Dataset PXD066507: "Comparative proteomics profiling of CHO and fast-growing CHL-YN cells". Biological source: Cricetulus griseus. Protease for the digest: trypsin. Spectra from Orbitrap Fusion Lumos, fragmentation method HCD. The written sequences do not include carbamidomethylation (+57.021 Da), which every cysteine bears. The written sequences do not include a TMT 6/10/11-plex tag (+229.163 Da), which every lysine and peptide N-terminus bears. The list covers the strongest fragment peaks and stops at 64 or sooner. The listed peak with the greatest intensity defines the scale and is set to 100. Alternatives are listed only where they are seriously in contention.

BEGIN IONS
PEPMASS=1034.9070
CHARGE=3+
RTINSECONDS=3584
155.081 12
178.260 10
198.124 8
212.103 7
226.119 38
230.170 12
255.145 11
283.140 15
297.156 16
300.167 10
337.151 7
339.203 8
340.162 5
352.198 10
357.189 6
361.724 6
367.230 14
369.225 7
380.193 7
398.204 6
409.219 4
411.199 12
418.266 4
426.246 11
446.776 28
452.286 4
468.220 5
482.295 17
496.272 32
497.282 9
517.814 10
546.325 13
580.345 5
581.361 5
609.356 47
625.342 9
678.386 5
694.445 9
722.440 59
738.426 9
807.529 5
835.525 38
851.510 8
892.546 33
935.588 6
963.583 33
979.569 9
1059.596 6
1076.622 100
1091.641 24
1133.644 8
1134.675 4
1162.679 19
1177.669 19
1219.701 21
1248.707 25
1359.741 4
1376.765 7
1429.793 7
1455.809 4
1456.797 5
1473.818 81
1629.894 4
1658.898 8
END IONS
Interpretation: HELLLGAAGAGPGAGQPQATPGALLQAGPPR 99%
Mods: only the fixed ones
Theoretical neutral mass: 3101.6937 Da
Mass error: +1.8 ppm
Intensity explained: 93%
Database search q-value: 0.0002
Protein's organism: Cricetulus griseus
Neutral mass: 3101.699 Da
Residues the ladder does not order: P12-A14, G15-Q16, G22-A23, P29-R31
Peaks accounted for:
155.081 internal-GP
198.124 internal-QP-CO
212.103 internal-GPG
226.119 internal-QP
230.170 whole tag
255.145 y2-NH3
283.140 internal-GQP
297.156 internal-PQA
339.203 internal-PGAL
352.198 y3-NH3
361.724 b4(2+)
367.230 b1
369.225 y3
398.204 internal-PQAT
409.219 y4-NH3
411.199 internal-GQPQ
418.266 b5(2+)
426.246 y4
446.776 b6(2+)
452.286 internal-PGALL
482.295 b7(2+)
496.272 b2
497.282 y5
517.814 b8(2+)
546.325 b9(2+)
580.345 internal-PGALLQ
581.361 a3
609.356 b3
625.342 y6
678.386 b13-H2O(2+)
694.445 a4
722.440 b4
738.426 y7
807.529 a5
835.525 b5
851.510 y8
892.546 b6
935.588 a7
963.583 b7
979.569 y10
1059.596 y11-NH3
1076.622 y11
1091.641 b9
1162.679 b10
1177.669 y12
1219.701 b11
1248.707 y13
1359.741 y14-NH3
1376.765 y14
1455.809 y15-H2O
1456.797 y15-NH3
1473.818 y15
1629.894 b16
1658.898 y17